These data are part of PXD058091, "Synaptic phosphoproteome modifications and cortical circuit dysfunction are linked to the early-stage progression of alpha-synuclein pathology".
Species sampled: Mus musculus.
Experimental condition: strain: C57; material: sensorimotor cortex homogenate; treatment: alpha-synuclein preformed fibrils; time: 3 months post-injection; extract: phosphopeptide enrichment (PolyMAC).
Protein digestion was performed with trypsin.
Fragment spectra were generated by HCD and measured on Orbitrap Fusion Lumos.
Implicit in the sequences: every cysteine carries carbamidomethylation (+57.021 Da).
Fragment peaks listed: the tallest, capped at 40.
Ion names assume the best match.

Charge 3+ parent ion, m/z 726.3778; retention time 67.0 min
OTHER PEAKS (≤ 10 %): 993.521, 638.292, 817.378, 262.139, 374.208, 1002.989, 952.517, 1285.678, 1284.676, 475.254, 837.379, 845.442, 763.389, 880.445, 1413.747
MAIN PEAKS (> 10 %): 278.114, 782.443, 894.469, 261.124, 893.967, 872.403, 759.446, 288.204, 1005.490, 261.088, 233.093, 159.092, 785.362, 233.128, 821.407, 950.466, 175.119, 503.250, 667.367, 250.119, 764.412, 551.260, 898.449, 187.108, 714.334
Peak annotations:
262.139 → y2
475.254 → y4
782.443 → y7
1284.676 → y12
1413.747 → y13
845.442 → y15 2+
893.967 → y16 2+
278.114 → b2
764.412 → b6
667.367 → y6-H2O
880.445 → y8-NH3
261.088 → b2-NH3
250.119 → a2
233.128 → internal-PY-CO
261.124 → internal-PY
374.208 → internal-IPY
503.250 → internal-PYIE
894.469 → y16 2+ M+1
1285.678 → y12 M+1
Leading candidate: YNIPYIETSAKDPPLNVDK
Match confidence: 0.90
Elemental formula: C99H153N23O32; Calculated mass: 2176.1052 Da; Precursor mass error: +2.9 ppm; Explained intensity: 59%; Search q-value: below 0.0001; Protein match: Ras-related protein M-Ras (Mras, O08989); Residues: 148-166; Order not fixed by the main ion series: Y1-N2, Y5-I6, T8-D12, P13-L15, N16-V17, D18-K19